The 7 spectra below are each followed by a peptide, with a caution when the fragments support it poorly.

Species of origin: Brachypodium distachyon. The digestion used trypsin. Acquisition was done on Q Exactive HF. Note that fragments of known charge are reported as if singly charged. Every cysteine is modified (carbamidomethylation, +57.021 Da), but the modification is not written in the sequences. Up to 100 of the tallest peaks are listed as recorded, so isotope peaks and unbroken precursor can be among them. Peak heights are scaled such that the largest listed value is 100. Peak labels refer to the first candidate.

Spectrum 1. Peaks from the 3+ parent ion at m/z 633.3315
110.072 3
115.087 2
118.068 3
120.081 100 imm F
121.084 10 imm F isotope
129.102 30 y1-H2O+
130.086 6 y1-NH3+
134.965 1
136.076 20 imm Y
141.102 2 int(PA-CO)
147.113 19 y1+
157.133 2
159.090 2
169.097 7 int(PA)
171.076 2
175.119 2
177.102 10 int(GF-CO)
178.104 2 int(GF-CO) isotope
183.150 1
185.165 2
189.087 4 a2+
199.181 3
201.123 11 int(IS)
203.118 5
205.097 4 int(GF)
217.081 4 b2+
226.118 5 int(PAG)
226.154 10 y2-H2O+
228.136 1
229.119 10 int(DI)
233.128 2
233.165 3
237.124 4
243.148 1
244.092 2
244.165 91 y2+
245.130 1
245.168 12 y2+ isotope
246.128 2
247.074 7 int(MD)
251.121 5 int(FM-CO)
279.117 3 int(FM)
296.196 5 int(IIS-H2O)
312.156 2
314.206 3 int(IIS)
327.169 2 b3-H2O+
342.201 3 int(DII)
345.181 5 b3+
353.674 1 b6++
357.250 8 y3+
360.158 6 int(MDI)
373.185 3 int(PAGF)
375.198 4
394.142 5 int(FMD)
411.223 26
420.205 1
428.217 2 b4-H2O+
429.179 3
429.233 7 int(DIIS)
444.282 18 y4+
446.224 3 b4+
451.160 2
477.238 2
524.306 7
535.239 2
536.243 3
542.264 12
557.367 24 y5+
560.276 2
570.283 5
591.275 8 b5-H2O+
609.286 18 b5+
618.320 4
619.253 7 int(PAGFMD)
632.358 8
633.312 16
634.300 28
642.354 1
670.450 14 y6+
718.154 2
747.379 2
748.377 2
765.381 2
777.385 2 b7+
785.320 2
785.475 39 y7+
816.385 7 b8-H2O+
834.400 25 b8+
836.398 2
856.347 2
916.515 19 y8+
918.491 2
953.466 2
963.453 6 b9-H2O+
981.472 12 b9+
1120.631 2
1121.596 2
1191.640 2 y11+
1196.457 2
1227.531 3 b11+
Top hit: TDKTYPAGFMDIISIPK at M+1 - 0.99
Formula: C87H137N19O26S
Measured neutral mass: 1896.973 Da (M+1 peak)
Order not fixed by the main ion series: T1-D2

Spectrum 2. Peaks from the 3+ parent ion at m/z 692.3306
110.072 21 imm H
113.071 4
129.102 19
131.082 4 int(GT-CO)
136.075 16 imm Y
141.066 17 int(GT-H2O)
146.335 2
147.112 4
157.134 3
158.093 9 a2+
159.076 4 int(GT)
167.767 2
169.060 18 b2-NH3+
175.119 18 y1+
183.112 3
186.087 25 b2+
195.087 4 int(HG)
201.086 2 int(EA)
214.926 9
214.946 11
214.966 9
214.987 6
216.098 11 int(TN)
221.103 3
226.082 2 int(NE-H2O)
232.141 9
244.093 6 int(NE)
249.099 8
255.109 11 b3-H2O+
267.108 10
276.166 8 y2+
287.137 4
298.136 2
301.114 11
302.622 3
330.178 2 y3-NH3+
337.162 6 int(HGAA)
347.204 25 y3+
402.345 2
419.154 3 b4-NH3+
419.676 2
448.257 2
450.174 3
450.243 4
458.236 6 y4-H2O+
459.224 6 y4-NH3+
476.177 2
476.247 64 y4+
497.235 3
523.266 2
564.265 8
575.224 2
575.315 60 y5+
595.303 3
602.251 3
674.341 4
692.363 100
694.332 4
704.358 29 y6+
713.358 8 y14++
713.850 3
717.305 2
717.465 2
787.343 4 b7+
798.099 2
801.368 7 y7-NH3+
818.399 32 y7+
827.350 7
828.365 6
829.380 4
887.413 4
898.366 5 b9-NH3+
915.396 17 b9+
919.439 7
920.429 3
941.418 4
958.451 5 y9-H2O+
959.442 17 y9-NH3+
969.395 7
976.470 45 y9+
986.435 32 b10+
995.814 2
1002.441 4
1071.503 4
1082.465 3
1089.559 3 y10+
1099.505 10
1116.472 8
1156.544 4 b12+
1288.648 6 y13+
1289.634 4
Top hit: ANSYS[+27.9949]VHGAALGTNEVEATR - 0.60 / ANS[+27.9949]YSVHGAALGTNEVEATR - 0.25
Measured neutral mass: 2073.970 Da

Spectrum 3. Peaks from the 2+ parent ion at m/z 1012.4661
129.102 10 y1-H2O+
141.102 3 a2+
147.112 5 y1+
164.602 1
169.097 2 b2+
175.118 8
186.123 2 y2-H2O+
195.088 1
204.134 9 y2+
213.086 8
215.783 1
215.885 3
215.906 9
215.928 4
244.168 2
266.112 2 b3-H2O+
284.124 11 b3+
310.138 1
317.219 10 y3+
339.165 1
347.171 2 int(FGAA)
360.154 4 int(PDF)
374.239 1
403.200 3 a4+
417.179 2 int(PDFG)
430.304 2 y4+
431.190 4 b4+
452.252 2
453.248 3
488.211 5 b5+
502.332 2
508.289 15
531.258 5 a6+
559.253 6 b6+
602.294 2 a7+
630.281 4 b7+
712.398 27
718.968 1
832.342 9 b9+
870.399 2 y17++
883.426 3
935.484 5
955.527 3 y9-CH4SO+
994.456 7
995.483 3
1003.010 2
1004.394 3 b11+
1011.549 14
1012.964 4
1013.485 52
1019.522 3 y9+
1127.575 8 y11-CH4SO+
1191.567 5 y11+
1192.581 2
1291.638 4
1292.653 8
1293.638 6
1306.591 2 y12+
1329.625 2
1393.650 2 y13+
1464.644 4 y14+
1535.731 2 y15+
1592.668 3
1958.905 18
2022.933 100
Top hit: APDFGAASDGDGDRNM[+15.9949]IIGK at M+1 - 0.99
Formula: C83H131N25O32S
Measured neutral mass: 2022.918 Da (M+1 peak)
Order not fixed by the main ion series: A1-P2, G10-D11, G12-M16

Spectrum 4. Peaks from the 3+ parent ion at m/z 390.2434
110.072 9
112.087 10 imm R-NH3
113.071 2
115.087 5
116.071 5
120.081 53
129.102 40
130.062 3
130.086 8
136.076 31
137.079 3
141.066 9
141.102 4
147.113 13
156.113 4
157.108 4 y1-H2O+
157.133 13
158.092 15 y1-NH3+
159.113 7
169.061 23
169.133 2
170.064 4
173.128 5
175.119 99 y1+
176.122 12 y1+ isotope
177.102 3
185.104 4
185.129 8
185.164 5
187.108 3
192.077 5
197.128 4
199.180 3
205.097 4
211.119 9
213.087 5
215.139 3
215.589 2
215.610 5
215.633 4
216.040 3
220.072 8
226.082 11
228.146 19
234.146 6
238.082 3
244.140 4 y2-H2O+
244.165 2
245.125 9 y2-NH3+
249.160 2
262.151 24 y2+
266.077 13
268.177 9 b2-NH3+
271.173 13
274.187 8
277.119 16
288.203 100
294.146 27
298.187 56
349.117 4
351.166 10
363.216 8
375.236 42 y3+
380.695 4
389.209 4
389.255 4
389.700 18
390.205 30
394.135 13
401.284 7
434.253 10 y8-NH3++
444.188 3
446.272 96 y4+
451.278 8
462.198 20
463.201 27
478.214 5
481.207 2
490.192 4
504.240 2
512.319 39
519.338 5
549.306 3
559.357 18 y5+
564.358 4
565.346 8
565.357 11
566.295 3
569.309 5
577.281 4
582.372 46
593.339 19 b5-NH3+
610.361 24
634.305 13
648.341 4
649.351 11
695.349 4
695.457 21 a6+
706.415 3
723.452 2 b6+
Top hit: KRPS[+27.9949]ILALSR - 0.70
Measured neutral mass: 1167.708 Da

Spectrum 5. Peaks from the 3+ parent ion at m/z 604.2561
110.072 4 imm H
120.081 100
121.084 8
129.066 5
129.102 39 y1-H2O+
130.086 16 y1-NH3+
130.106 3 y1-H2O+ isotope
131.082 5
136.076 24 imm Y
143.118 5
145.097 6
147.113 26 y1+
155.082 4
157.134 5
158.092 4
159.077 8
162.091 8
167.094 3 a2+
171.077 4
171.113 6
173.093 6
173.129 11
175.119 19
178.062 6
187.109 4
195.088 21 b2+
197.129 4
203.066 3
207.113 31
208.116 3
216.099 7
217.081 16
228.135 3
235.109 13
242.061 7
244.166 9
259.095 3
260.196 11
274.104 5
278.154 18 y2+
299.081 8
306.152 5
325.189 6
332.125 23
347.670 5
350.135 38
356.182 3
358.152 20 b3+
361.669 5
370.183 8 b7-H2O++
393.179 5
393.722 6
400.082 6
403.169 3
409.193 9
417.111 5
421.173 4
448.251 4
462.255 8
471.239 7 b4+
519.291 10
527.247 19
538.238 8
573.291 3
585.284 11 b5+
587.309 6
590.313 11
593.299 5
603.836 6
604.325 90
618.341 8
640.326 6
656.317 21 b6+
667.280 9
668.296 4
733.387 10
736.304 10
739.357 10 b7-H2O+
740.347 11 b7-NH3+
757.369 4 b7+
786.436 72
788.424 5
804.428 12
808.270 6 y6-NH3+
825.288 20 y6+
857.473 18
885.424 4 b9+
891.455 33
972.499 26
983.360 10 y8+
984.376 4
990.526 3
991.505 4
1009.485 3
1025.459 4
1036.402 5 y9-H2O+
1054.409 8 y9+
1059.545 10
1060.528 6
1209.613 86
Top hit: GHYLNATAGTCE[-18.0106]EM[+15.9949]MK - 0.45 / GHYLNATAGTCEE[-18.0106]M[+15.9949]MK - 0.45
Measured neutral mass: 1809.746 Da

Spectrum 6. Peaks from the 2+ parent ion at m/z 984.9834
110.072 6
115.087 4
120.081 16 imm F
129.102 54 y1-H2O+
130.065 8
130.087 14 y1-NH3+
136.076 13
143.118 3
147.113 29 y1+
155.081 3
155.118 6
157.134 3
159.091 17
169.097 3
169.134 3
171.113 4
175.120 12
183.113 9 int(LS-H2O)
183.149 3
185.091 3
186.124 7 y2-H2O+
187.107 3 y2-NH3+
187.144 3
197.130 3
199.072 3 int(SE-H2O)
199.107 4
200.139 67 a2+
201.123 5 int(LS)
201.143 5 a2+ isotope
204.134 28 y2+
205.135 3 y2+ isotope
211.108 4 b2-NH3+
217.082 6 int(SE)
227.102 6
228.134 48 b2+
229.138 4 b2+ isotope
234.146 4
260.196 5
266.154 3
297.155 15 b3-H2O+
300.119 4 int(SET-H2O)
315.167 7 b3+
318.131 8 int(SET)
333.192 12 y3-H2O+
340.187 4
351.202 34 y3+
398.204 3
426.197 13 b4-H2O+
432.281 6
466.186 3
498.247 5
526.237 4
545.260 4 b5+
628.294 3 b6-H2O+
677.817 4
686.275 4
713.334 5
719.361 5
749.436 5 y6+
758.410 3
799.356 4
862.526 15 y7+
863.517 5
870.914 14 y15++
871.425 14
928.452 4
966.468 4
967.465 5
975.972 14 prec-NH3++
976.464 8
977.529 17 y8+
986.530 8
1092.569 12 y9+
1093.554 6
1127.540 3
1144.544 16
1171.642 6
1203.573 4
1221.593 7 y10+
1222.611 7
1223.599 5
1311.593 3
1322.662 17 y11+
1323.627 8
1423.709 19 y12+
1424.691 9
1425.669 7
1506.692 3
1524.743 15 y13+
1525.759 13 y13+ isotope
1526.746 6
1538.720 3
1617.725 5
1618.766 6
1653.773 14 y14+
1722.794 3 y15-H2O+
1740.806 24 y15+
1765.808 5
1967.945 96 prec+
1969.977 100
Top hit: NLSETTTEDDLREIFGK at M+1 - 0.99
Formula: C83H134N22O33
Measured neutral mass: 1967.952 Da (M+1 peak)
Order not fixed by the main ion series: N1-L2, R12-I14

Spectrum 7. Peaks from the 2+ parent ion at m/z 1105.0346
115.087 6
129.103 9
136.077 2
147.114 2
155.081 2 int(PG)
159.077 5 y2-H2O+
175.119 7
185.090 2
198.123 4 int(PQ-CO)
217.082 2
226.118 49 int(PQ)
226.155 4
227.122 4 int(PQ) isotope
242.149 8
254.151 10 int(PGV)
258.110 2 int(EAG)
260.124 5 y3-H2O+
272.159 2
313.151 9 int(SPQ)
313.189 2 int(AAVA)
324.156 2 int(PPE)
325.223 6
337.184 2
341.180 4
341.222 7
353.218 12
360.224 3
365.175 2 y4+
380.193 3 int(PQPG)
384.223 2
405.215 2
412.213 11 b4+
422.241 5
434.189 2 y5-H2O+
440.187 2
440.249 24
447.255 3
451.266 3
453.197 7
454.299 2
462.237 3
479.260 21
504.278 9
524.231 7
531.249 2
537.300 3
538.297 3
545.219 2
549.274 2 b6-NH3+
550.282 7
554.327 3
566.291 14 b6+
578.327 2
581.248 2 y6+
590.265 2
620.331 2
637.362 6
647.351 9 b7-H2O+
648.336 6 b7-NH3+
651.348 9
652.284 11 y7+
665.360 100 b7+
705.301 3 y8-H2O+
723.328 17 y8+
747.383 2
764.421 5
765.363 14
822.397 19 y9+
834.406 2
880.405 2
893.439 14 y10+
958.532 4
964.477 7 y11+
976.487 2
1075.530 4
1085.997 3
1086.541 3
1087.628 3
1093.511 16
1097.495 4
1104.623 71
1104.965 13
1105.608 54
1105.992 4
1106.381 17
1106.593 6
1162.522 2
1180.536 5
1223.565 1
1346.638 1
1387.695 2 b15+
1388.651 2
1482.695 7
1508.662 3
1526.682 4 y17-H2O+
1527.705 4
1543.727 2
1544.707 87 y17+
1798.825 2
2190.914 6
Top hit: VSPQPGVPPEEAGAAVAAESSTGT - 0.90
Formula: C93H149N25O37
Precursor mass error: +0.0 ppm
Measured neutral mass: 2208.055 Da
Order not fixed by the main ion series: V1-Q4, P5-G6, P8-G13, E19-S20, S21-T24